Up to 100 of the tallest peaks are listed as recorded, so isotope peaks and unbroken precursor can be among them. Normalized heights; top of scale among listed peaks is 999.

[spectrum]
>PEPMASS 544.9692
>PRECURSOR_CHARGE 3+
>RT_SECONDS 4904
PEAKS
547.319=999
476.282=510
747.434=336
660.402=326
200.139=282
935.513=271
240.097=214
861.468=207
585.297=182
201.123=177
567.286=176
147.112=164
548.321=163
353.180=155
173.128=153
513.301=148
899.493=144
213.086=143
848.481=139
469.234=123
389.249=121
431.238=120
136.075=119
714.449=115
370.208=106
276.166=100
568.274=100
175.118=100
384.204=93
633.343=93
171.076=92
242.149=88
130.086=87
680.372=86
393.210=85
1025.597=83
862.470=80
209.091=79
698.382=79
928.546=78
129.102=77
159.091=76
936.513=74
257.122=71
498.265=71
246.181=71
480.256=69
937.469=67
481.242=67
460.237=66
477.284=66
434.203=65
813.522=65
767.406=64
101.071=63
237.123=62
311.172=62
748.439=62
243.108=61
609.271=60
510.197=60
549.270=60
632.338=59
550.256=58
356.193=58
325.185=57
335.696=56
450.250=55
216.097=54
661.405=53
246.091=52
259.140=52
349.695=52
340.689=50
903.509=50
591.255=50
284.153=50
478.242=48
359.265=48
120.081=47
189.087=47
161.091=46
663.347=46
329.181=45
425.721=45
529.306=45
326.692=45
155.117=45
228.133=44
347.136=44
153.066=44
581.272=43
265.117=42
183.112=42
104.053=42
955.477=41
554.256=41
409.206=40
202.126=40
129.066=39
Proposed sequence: QQLQSISTSLASLTR
Probability correct: 0.99
Elemental formula: C68H121N21O25; Precursor mass error: +0.9 ppm; Neutral mass: 1631.886 Da; Order not shown by the fragments: none
Peak assignments: y1 +R = 175.118, y2 +T = 276.166, y3 +L = 389.249, y4 +S = 476.282, y5 +A = 547.319, y6 +L = 660.402, y7 +S = 747.434, y8 +T = 848.481, y9 +S = 935.513, b2 +QQ = 257.122, b3 +L = 370.208, b4 +Q = 498.265, b5 +S = 585.297, b6 +I = 698.382, y2-NH3 = 259.140, y5-H2O = 529.306, b2-NH3 = 240.097, b3-NH3 = 353.180, b4-H2O = 480.256, b4-NH3 = 481.242, b5-H2O = 567.286, b5-NH3 = 568.274, b6-H2O = 680.372, b7-H2O = 767.406, b9-H2O = 955.477, a1 = 101.071, int. ST-CO = 161.091, int. ST-H2O = 171.076, int. SI-CO = 173.128, int. SI-H2O = 183.112, int. ST = 189.087, int. SI = 201.123, int. QS = 216.097, int. QL = 242.149, int. LQS-H2O = 311.172, int. LQS = 329.181, int. SI M+1 = 202.126, y4 M+1 = 477.284, y5 M+1 = 548.321, y6 M+1 = 661.405, y7 M+1 = 748.439, y9 M+1 = 936.513
Likely also present: YTGGMVPDVNQIIVK, charge 3, m/z 545.29; its peaks: y1 = 147.112, y2 = 246.181, b2 = 265.117, y3 = 359.265, b5 = 510.197, b6 = 609.271, y6 = 714.449, y7 = 813.522, y8 = 928.546, y9 = 1025.597

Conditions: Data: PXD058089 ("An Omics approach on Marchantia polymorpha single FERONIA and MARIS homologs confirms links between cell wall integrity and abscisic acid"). Sample origin: Marchantia polymorpha. Sample details: run type: fraction series; material: thallus with rhizoids; pooled conditions: Tak-1, Tak-2, Mpfer-1, Mpmri-1; extract: strong cation exchange fractionation; fraction: SCX fraction 6. The proteins had been digested by trypsin. How were the spectra acquired? On Q Exactive Plus, using HCD.